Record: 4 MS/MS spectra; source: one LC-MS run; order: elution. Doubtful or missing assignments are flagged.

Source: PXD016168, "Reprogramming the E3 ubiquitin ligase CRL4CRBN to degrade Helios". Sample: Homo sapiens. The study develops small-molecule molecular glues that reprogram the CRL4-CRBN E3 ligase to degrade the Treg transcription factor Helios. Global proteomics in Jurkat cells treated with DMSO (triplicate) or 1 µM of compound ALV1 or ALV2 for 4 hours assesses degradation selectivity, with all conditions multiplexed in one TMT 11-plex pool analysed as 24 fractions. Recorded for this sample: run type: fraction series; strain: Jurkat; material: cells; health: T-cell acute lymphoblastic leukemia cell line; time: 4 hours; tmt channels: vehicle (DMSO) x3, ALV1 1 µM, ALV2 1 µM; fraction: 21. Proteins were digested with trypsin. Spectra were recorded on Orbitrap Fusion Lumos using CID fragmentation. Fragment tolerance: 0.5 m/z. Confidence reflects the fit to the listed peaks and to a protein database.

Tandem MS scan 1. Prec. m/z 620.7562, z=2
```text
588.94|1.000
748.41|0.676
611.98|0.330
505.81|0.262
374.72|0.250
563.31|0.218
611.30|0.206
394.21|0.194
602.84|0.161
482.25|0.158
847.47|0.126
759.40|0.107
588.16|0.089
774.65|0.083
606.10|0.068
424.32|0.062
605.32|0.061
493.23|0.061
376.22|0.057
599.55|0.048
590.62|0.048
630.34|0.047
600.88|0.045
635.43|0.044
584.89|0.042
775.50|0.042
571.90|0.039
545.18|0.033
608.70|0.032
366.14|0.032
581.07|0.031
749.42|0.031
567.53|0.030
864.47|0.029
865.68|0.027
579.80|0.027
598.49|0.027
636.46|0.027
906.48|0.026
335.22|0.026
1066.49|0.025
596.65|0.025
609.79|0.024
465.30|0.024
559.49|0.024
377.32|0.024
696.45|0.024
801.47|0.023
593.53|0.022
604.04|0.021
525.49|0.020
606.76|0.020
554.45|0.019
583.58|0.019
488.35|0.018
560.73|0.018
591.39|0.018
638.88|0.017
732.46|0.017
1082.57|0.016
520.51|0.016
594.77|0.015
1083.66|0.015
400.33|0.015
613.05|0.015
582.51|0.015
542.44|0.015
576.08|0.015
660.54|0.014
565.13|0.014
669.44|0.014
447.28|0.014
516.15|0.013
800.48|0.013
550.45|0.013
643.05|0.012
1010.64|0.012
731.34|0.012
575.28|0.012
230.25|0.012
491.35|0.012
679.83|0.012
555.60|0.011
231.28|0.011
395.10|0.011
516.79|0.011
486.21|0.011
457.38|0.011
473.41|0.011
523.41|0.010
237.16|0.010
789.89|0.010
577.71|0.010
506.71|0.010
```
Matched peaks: none made
Proposed sequence: no confident match
Precursor neutral mass: 1239.498 Da

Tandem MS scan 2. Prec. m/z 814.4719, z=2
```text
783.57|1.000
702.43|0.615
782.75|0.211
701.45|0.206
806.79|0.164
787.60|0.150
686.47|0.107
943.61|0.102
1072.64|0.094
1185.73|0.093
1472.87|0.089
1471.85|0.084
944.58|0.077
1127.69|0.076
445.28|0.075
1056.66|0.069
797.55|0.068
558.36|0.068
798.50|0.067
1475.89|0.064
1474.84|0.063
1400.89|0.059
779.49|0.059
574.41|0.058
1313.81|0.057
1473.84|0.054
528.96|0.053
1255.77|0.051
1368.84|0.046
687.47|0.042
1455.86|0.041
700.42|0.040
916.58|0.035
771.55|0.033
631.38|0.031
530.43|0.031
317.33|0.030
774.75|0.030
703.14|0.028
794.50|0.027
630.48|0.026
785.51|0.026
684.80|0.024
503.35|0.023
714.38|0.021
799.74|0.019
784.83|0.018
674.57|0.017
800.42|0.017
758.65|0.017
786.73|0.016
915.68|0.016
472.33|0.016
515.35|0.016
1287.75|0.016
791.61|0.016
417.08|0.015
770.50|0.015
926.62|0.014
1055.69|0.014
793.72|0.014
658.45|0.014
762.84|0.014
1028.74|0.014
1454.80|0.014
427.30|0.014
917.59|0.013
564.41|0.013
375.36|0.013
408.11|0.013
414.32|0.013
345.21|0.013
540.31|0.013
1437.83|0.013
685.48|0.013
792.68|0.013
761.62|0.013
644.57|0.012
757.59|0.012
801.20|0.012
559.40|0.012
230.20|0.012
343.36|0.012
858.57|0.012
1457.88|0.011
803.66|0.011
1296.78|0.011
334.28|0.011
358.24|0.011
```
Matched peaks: none made
Proposed sequence: no peptide assigned
Precursor neutral mass: 1626.929 Da

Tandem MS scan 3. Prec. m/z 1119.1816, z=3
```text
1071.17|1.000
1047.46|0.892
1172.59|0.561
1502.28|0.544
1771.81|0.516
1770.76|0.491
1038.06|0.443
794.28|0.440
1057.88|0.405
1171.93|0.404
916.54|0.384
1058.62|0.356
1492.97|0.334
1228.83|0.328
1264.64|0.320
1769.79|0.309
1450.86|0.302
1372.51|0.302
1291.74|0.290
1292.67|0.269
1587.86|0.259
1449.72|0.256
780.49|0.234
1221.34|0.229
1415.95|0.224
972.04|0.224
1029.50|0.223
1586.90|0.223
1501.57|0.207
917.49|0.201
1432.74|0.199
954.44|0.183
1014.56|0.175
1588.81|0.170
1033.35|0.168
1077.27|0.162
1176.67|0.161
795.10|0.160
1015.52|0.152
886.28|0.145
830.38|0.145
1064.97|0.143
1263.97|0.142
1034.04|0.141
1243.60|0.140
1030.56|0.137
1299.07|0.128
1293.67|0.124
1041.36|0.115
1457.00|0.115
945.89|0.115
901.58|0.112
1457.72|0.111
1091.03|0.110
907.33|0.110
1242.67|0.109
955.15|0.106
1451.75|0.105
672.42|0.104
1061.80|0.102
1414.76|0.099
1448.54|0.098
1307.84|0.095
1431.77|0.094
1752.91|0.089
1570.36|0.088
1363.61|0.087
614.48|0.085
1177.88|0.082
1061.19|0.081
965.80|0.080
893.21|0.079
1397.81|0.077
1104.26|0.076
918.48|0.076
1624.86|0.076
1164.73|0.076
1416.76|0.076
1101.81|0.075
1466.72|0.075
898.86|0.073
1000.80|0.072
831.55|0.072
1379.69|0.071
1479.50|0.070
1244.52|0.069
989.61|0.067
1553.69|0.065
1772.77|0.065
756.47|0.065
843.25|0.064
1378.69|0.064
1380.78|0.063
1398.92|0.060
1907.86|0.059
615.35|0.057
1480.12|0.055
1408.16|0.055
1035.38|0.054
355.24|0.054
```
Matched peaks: none made
Proposed sequence: no peptide assigned
Precursor neutral mass: 3354.523 Da

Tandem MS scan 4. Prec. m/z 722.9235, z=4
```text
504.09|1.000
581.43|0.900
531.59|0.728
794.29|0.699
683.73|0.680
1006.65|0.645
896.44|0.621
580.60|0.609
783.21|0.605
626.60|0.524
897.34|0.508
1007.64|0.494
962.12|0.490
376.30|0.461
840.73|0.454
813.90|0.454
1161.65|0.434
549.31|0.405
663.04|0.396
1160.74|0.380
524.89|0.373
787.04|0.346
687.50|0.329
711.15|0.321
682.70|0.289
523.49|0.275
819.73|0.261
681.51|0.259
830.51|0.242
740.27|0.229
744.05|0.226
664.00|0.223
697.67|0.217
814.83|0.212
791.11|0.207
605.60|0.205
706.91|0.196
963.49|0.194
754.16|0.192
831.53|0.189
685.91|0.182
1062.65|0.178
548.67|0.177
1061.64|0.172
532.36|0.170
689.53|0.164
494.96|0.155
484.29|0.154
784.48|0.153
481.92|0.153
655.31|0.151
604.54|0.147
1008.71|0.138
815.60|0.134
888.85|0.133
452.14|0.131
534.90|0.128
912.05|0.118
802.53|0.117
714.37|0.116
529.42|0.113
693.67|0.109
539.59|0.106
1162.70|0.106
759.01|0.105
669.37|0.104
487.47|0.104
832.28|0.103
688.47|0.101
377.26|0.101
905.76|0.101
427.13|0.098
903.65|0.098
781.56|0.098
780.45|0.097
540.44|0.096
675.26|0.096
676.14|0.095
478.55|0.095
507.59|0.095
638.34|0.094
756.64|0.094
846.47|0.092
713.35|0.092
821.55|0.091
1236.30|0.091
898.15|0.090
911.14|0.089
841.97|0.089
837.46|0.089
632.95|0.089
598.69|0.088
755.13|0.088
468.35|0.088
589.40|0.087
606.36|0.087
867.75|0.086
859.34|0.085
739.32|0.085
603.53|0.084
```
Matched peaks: 376.30 (y1 +K[TMT6plex]) | 783.21 (y10^2) | 840.73 (y11^2 +D) | 830.51 (b6) | 605.60 (b9^2 +HEI) | 663.04 (b10^2 +D) | 819.73 (b13^2 +SIL) | 626.60 (y3 or y7^2) | 377.26 (y1 iso1)
Proposed sequence: [TMT6plex]-LSSSIIHEIDSILGNK[TMT6plex]PYSK[TMT6plex]
Chance of being right: 90%
Formula: C122[13C]12H221N28[15N]3O38
Calculated monoisotopic mass: 2887.6627 Da
Bonds covered: 5 of 19
Organism: Homo sapiens
Precursor neutral mass: 2887.665 Da
Residues whose order the peaks leave open: L1-I6, H7-I9, S11-L13, G14-S19